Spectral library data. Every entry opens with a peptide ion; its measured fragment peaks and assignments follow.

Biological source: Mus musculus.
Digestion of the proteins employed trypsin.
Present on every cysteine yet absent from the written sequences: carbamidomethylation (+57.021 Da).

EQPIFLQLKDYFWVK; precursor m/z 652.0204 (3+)
1. 101.071: 10 <Q immonium>
2. 102.055: 24 <a1>
3. 120.081: 45 <F immonium>
4. 129.066: 100
5. 129.102: 34 <y1-18>
6. 130.065: 15
7. 130.086: 17 <y1-17>
8. 136.076: 14 <Y immonium>
9. 143.118: 11
10. 147.076: 27
11. 147.113: 31 <y1>
12. 159.092: 39 <W immonium>
13. 183.149: 83 <int. PI-28>
14. 195.076: 12
15. 211.144: 40 <int. PI>
16. 212.103: 19
17. 223.071: 13
18. 233.163: 13
19. 240.098: 53 <b2-18>
20. 241.080: 15 <b2-17>
21. 242.149: 10 <int. LQ>
22. 246.182: 17 <y2>
23. 258.108: 24 <b2>
24. 358.213: 31 <int. PIF>
25. 389.219: 13 <int. FLQ>
26. 432.259: 10 <y3>
27. 566.321: 13 <y13^3>
28. 599.352: 14 <int. PIFLQ>
29. 670.372: 12 <y10^2>
30. 682.342: 10
31. 743.909: 31 <y11^2>
32. 744.408: 38 <y11^2+i>
33. 795.424: 14
34. 800.450: 12 <y12^2>
35. 848.973: 25 <y13^2>
36. 857.419: 16 <y6>
37. 985.511: 24 <y7>
38. 1098.596: 19 <y8>
39. 1132.571: 11
40. 1226.660: 11 <y9>
Confidence in the match: high, 99%

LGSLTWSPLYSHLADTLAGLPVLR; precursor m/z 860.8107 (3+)
1. 110.071: 24 <H immonium>
2. 120.081: 44
3. 129.102: 20
4. 136.076: 32 <Y immonium>
5. 159.092: 34 <W immonium>
6. 171.113: 36 <b2>
7. 173.128: 21 <int. SL-28>
8. 175.119: 33 <y1>
9. 185.164: 20
10. 186.075: 17
11. 201.122: 14 <int. SL>
12. 204.087: 53
13. 240.134: 53 <b3-18>
14. 258.145: 62 <b3>
15. 288.133: 14 <int. TW>
16. 325.222: 22
17. 341.181: 30
18. 343.232: 19
19. 353.217: 16 <b4-18>
20. 359.190: 18 <int. GSLT>
21. 454.263: 17 <b5-18>
22. 484.324: 61 <y4>
23. 598.300: 17 <int. PLYSH>
24. 654.429: 57 <y6>
25. 711.380: 21 <int. PLYSHL>
26. 725.466: 63 <y7>
27. 838.555: 25 <y8>
28. 918.522: 100 <y17^2>
29. 939.601: 51 <y9>
30. 940.591: 14
31. 962.038: 70 <y18^2>
32. 1046.072: 15 <y19-18^2>
33. 1054.633: 41 <y10>
34. 1055.070: 40 <y19^2>
35. 1055.582: 65
36. 1105.607: 41 <y20^2>
37. 1125.661: 97 <y11>
38. 1238.748: 45 <y12>
39. 1375.804: 32 <y13>
40. 1462.842: 43 <y14>
Confidence in the match: high, 99%

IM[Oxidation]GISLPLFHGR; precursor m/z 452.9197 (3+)
1. 110.071: 8 <H immonium>
2. 120.081: 23 <F immonium>
3. 129.102: 5
4. 136.076: 4
5. 143.118: 19 <int. GI-28>
6. 169.134: 8
7. 171.113: 11 <int. GI>
8. 173.128: 12 <int. IS-28>
9. 175.119: 11 <y1>
10. 180.102: 60
11. 183.149: 13 <int. LP-28>
12. 185.104: 9 <y3^2>
13. 197.128: 11 <b2-64>
14. 201.123: 5 <int. IS>
15. 205.064: 11 <int. M[Oxidation]G>
16. 211.144: 9 <int. LP>
17. 232.140: 12 <y2>
18. 240.134: 12 <int. GIS-18>
19. 254.150: 5 <b3-64>
20. 258.145: 18 <int. GIS>
21. 261.127: 9 <b2>
22. 285.133: 5 <int. FH>
23. 290.153: 7 <a3>
24. 318.148: 21 <b3>
25. 352.174: 5 <y3-17>
26. 363.705: 41 <y6^2>
27. 369.199: 25 <y3>
28. 387.167: 7
29. 393.890: 5
30. 405.179: 5 <int. M[Oxidation]GIS>
31. 500.251: 8 <b5-18>
32. 516.267: 53 <y4>
33. 518.266: 6 <b5>
34. 567.349: 12 <b6-64>
35. 629.352: 22 <y5>
36. 631.348: 8 <b6>
37. 709.379: 6 <y6-17>
38. 726.403: 100 <y6>
39. 839.490: 7 <y7>
40. 926.519: 26 <y8>
Confidence in the match: high, 99%

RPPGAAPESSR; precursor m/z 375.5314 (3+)
1. 101.071: 11
2. 102.055: 12 <E immonium>
3. 110.072: 85
4. 120.081: 10
5. 129.102: 100
6. 130.087: 22
7. 136.076: 49
8. 147.113: 45
9. 158.092: 11 <y1-17>
10. 169.133: 15
11. 175.119: 77 <y1>
12. 189.087: 19
13. 197.129: 15
14. 201.123: 15
15. 217.082: 14
16. 226.155: 37
17. 235.144: 11
18. 288.142: 45 <y5^2>
19. 294.152: 18
20. 301.128: 14
21. 303.211: 11
22. 326.201: 40
23. 343.210: 11
24. 349.183: 29 <y3>
25. 352.198: 16
26. 357.068: 11
27. 369.198: 11
28. 408.235: 13 <b4>
29. 426.246: 92
30. 450.237: 11
31. 451.279: 17 <a5>
32. 458.195: 12
33. 478.225: 28 <y4>
34. 479.277: 46 <b5>
35. 522.316: 29 <a6>
36. 540.328: 15
37. 550.309: 26 <b6>
38. 554.343: 22
39. 575.279: 46 <y5>
40. 651.396: 24
Confidence in the match: high, 99%